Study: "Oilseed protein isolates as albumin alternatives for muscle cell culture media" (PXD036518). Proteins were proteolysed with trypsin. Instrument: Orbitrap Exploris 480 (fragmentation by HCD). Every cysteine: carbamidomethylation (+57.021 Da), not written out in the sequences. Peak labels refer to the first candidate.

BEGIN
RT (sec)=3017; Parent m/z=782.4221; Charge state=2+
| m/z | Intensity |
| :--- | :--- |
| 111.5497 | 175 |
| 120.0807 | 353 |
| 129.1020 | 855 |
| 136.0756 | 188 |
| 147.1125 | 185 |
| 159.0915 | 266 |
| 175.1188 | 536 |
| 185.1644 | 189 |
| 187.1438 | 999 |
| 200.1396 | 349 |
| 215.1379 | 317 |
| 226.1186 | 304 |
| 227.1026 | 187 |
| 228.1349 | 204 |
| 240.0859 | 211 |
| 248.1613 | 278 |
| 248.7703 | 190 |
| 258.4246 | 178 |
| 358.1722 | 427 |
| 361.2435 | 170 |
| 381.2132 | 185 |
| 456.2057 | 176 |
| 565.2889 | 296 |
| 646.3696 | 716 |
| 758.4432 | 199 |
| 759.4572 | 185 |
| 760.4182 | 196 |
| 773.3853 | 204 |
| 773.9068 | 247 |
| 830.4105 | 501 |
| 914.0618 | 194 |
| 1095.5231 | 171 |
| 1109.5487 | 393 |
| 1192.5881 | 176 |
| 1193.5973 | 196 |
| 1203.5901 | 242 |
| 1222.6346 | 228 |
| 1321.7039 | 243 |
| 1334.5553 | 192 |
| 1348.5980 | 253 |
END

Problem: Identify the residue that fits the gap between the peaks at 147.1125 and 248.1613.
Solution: The interval measures 101.0488 and matches threonine (T), residue mass 101.0477.

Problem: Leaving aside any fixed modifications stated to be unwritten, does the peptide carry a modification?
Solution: Modifications to report: none.

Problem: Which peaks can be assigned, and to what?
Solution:
- y1+, 147.11
- y2+, 248.16
- y3+, 361.24
- y6+, 646.37
- y10+, 1109.55
- y11+, 1222.63
- y12+, 1321.70
- b11+, 1203.59
- y1-H2O+, 129.10
- y8-NH3+, 830.41
- b2-NH3+, 226.12
- precursor-NH3++, 773.91
- imm. F, 120.08

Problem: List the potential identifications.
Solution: KNVLDFNSVADLTK
Match confidence: secure